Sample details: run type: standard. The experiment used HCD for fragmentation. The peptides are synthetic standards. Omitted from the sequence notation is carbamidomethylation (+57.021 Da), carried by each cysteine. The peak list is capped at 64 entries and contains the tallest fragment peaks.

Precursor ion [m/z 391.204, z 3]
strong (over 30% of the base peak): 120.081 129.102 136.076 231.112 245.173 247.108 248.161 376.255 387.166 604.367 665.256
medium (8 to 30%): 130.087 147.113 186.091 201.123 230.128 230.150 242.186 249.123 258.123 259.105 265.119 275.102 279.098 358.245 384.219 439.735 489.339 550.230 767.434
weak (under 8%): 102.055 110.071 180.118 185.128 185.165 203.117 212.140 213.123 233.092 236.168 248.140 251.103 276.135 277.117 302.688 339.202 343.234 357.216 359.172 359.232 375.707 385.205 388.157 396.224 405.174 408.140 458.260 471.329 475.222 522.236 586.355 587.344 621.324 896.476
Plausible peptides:
* QFEYDIKTK (99%)
Mods: none; Calculated mass: 1170.5921 Da; Share of listed intensity explained: 75%; Backbone bonds with an ion: 7 of 8; Measured neutral mass: 1170.590 Da; Residues the ladder does not order: Q1-F2
Annotated peaks:
m/z 129.102: y1-H2O
m/z 120.081: imm F
m/z 136.076: imm Y
m/z 376.255: y3
m/z 248.161: y2
m/z 665.256: b5-H2O
m/z 245.173: y4^2
m/z 387.166: b3-H2O
m/z 604.367: y5
m/z 258.123: b2-H2O
m/z 489.339: y4
m/z 439.735: y7-H2O^2
m/z 230.150: y2-H2O
m/z 358.245: y3-H2O
m/z 147.113: y1
m/z 550.230: b4-H2O
m/z 249.123: FE-CO internal
m/z 130.087: y1-NH3
m/z 242.186: IK internal
m/z 259.105: b2-NH3
m/z 384.219: y6^2
m/z 279.098: YD internal
m/z 767.434: y6
m/z 302.688: y5^2
m/z 277.117: FE internal
m/z 458.260: DIKT internal
m/z 359.232: y3-NH3
m/z 248.140: a2
m/z 586.355: y5-H2O
m/z 102.055: imm E
m/z 471.329: y4-H2O
m/z 180.118: y3-NH3^2
m/z 357.216: DIK internal
m/z 343.234: IKT internal
m/z 251.103: YD-CO internal
m/z 385.205: precursor-H2O^3
m/z 408.140: EYD internal
m/z 276.135: b2
m/z 236.168: y4-H2O^2
m/z 896.476: y7
m/z 375.707: y6-NH3^2
m/z 587.344: y5-NH3
m/z 405.174: b3